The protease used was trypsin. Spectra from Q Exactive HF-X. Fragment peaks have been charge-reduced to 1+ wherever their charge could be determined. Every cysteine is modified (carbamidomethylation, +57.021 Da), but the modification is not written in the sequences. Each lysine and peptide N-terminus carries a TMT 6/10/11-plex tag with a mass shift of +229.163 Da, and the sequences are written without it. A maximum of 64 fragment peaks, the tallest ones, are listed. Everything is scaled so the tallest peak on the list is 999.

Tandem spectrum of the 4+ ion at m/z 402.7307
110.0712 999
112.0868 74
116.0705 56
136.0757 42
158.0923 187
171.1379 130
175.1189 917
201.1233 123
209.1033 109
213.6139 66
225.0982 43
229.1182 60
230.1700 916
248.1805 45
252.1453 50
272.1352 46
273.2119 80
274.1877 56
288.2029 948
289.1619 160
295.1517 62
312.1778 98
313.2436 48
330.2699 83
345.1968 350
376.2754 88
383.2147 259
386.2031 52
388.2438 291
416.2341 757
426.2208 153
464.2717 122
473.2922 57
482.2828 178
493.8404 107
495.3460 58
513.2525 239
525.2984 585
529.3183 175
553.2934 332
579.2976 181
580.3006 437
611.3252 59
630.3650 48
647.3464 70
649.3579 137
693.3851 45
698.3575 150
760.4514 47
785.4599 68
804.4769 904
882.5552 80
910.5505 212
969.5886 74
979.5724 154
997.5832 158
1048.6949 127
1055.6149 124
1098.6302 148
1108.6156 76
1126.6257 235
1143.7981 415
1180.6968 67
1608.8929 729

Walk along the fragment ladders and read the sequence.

The 4+ precursor at m/z 402.7307 corresponds to a neutral mass of 1606.894 Da.

y ions in order from the C-terminus, measured from water plus a proton (19.018):
y1 175.1189: +156.1011 = R
y2 312.1778: +137.0589 = H
y3 383.2147: +71.0369 = A
y4 482.2828: +99.0681 = V
y5 611.3252: +129.0424 = E
y6 698.3575: +87.0323 = S
y7 1055.6149: +357.2574 = K(+229.16)
End of the y ladder to MH+: 552.29 = perhaps H + W, after taking off the terminal +229.16 (order unknown)

b series, N-terminal end first, starting from the mass of a proton (1.007):
b1 345.1968: +344.1895 = D with the terminal +229.16
b2 416.2341: +71.0373 = A
b3 553.2934: +137.0593 = H
b4 910.5505: +357.2571 = K(+229.16)
b5 997.5832: +87.0327 = S
b6 1126.6257: +129.0425 = E

The matching peptide is DAHKSEVAHR; 1606.895 Da is its calculated mass.

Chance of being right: 0.99
Ion assignments:
y1: 175.12
y2: 312.18
y3: 383.21
y4: 482.28
y5: 611.33
y6: 698.36
y7: 1055.61
b1: 345.20
b2: 416.23
b3: 553.29
b4: 910.55
b5: 997.58
b6: 1126.63
y1-NH3: 158.09
y2-NH3: 295.15
y4-H2O: 464.27
b5-H2O: 979.57
b6-H2O: 1108.62
a3: 525.30
a4: 882.56
a5: 969.59
a6: 1098.63
int EV-CO: 201.12
int AH: 209.10
int EV: 229.12
H immonium: 110.07
R-NH3 immonium: 112.09
whole tag: 230.17